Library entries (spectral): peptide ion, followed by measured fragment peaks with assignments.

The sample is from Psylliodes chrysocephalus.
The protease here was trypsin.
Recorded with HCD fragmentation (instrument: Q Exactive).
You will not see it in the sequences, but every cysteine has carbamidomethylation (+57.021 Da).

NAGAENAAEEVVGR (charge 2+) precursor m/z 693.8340
110.071 34
120.081 36
129.066 104 int AG
129.102 106
131.118 222
136.076 37
141.065 143
147.112 37
157.133 57
158.092 627 a2
169.061 84 b2-NH3
175.119 114 y1
186.087 999 b2
200.104 34 int AGA
201.087 56 int AE
217.133 63
225.098 113 b3-H2O
226.081 72 b3-NH3
232.140 468 y2
243.109 597 b3
244.165 183
246.127 61
257.095 35
258.105 103
259.092 34 int EE
269.124 70
274.122 129
276.121 63
297.118 110 b4-NH3
305.105 35
314.146 287 b4
329.145 63 int AGAE
331.210 296 y3
398.166 34
426.161 122 b5-NH3
430.277 197 y4
431.264 35
443.189 157 b5
497.195 37
523.178 94
540.204 64 b6-NH3
555.750 67
556.251 84
556.756 167
559.319 261 y5
581.259 40
594.216 76
611.239 138 b7-NH3
628.268 86 b7
636.770 72
676.324 36
684.829 35 parent-H2O++
688.362 408 y6
759.398 802 y7
830.437 429 y8
944.482 575 y9
1055.504 82 y10-H2O
1056.492 70 y10-NH3
1073.523 551 y10
1110.492 194
1112.500 241
1144.556 214 y11
1201.581 595 y12
1282.591 78
Assignment confidence: secure

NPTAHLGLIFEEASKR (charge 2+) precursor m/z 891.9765
129.103 159
136.076 54
159.092 76
175.119 471 y1
212.103 226 b2
251.151 127 int HL
295.141 227 b3-H2O
305.107 134
313.150 134 b3
325.196 224
348.167 136
365.194 58
366.177 225 b4-H2O
382.220 171
384.185 95 b4
461.285 188 y4
493.252 175 a5
501.247 56
504.221 68 b5-NH3
521.244 415 b5
552.328 76
590.328 163 y5
606.338 140 a6
617.308 130 b6-NH3
632.290 71
633.326 134
634.332 563 b6
677.414 78
691.362 162 b7
700.388 480 y12++
705.403 260
719.373 56 y6
722.431 63
735.903 227 y13++
744.409 79
745.376 59
762.424 163
777.419 174 y14-H2O++
786.429 235 y14++
786.943 73
804.433 138 b8
827.479 410
828.470 54
834.963 328 y15++
847.519 78
866.436 334 y7
873.469 58
874.504 285
874.955 188
875.504 419
882.978 370 parent-H2O++
883.471 758 parent-NH3++
917.513 70 b9
928.456 237
929.467 263
979.523 277 y8
1059.515 74
1092.604 166 y9
1149.626 999 y10
1262.709 624 y11
1399.771 488 y12
1470.810 193 y13
1561.898 61
1571.883 74
Assignment confidence: secure

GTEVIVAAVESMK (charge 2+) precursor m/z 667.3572
102.055 208 imm. E
110.072 91
113.071 65
120.081 149
129.102 191 y1-H2O
130.087 65 y1-NH3
131.082 140 a2
136.076 117
141.066 419 b2-H2O
143.118 62 int VA-CO
147.113 160 y1
157.134 99
159.077 321 b2
171.113 64 int VA
175.119 158
183.113 88
185.129 60
185.165 201 int VI-CO
187.144 57
197.129 56
201.123 180 int EV-CO
213.160 162 int VI
229.118 242 int EV
231.097 71 int TE
242.150 152 int VAA
249.159 102
251.150 119
270.108 951 b3-H2O
277.155 107
278.153 107 y2
288.119 879 b3
313.222 64
341.181 67
355.234 56 int IVAA
359.193 221 a4
365.185 347 y3
369.177 163 b4-H2O
371.191 55 int AAVE
387.187 719 b4
401.201 80
444.282 67
458.219 75
472.278 115 a5
476.219 108 y4-H2O
482.262 129 b5-H2O
486.255 55
494.227 243 y4
500.272 167 b5
557.290 56
588.315 80 y11++
593.297 213 y5
664.334 393 y6
735.370 751 y7
775.406 66
831.454 86
834.440 999 y8
846.453 86
886.467 62
929.494 68
947.523 811 y9
974.453 57
993.476 56
1046.592 223 y10
1083.586 92
Assignment confidence: secure